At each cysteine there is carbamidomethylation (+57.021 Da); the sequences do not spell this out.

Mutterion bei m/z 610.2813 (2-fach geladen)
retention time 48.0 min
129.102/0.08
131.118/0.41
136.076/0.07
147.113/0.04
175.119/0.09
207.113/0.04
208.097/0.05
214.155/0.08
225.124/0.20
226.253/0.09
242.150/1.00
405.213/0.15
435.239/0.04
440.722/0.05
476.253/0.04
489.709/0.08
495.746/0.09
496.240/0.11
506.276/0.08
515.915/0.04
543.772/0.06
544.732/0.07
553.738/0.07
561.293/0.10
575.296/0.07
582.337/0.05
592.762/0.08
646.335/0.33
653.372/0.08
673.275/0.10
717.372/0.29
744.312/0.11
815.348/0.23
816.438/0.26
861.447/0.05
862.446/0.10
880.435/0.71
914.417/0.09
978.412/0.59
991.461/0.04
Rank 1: LQYAAS(ph)AM(ox)IR, secure
Mods: phosphorylation on S6 and oxidation on M8
Theoretical neutral mass: 1218.5468 Da
Precursor error: +1.0 ppm
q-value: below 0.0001
Order not shown by the fragments: M8-I9
Peak annotations:
129.102/0.08 (?)
131.118/0.41 (?)
136.076/0.07 (imm Y)
147.113/0.04 (?)
175.119/0.09 (y1)
207.113/0.04 (?)
208.097/0.05 (?)
214.155/0.08 (a2)
225.124/0.20 (b2-NH3)
226.253/0.09 (?)
242.150/1.00 (b2)
405.213/0.15 (b3)
435.239/0.04 (y3)
440.722/0.05 (y8-H3PO4 2+)
476.253/0.04 (b4)
489.709/0.08 (y8 2+)
495.746/0.09 (?)
496.240/0.11 (?)
506.276/0.08 (y4)
515.915/0.04 (?)
543.772/0.06 (?)
544.732/0.07 (y9-H2O 2+)
553.738/0.07 (y9 2+)
561.293/0.10 (prec-H3PO4 2+)
575.296/0.07 (y5-H3PO4)
582.337/0.05 (?)
592.762/0.08 (?)
646.335/0.33 (y6-H3PO4)
653.372/0.08 (?)
673.275/0.10 (y5)
717.372/0.29 (y7-H3PO4)
744.312/0.11 (y6)
815.348/0.23 (y7)
816.438/0.26 (?)
861.447/0.05 (?)
862.446/0.10 (?)
880.435/0.71 (y8-H3PO4)
914.417/0.09 (y8-CH4SO)
978.412/0.59 (y8)
991.461/0.04 (?)

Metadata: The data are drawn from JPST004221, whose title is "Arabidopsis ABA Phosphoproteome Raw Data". This sample is of Arabidopsis thaliana origin. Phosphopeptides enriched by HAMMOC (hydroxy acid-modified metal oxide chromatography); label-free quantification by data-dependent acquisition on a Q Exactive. Experimental condition: strain: Col-0; genotype: wild type; material: shoot; treatment: abscisic acid (ABA); dose: 50 µM; time: 90 min; extract: phosphopeptide enrichment (HAMMOC). Digestion enzyme: trypsin. Instrument: Q Exactive; fragmentation: HCD.